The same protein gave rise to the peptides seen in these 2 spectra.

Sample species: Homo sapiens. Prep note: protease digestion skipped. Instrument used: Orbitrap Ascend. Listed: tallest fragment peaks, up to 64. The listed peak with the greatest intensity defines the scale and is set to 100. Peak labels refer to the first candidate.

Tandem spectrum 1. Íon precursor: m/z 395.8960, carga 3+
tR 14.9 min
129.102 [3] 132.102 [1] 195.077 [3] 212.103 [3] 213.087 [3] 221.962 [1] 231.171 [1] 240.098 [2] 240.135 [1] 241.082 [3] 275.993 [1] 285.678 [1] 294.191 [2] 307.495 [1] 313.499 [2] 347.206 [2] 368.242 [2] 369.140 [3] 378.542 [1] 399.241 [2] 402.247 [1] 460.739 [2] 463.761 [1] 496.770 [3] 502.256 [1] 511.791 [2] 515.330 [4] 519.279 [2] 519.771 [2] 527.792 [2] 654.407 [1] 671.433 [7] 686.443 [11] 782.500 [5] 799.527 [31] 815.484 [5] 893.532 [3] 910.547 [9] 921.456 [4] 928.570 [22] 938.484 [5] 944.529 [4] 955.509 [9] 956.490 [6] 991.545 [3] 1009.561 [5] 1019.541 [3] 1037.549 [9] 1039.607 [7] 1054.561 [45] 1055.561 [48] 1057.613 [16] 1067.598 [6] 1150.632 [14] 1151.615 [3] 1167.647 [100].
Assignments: y1 = 132.102 | y2 = 231.171 | b2-H2O = 240.098 | b2-NH3 = 241.082 | b3-H2O = 369.140 | y4 = 515.330 | b8-NH3^2 = 519.279 | b8^2 = 527.792 | y5-NH3 = 654.407 | y5 = 671.433 | y6-NH3 = 782.500 | y6 = 799.527 | y7 = 928.570 | b7-NH3 = 938.484 | b7 = 955.509 | b8-NH3 = 1037.549 | y8-H2O = 1039.607 | y8 = 1057.613
Possible identities:
* QEEKRQRVI - almost certain

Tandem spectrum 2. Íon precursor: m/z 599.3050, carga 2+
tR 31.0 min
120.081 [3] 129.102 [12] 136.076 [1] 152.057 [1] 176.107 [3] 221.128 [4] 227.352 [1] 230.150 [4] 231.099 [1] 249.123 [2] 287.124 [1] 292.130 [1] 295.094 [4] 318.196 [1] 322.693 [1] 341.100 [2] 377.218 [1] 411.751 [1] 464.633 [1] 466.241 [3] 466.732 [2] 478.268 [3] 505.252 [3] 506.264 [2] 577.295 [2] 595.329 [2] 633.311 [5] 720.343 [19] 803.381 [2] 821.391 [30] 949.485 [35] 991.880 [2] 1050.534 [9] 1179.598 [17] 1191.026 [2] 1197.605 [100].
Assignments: F immonium = 120.081 | a2 = 221.128 | internal-TK = 230.150 | b2 = 249.123 | y2 = 292.130 | b3 = 377.218 | y8-H2O^2 = 466.241 | y8-NH3^2 = 466.732 | b4 = 478.268 | y4 = 505.252 | y5 = 633.311 | y6 = 720.343 | y7-H2O = 803.381 | y7 = 821.391 | y8 = 949.485 | y9 = 1050.534 | precursor = 1197.605
Possible identities:
* FTKTSQGRSW - almost certain

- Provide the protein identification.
  E3 ubiquitin-protein ligase MYCBP2 (MYCBP2, O75592).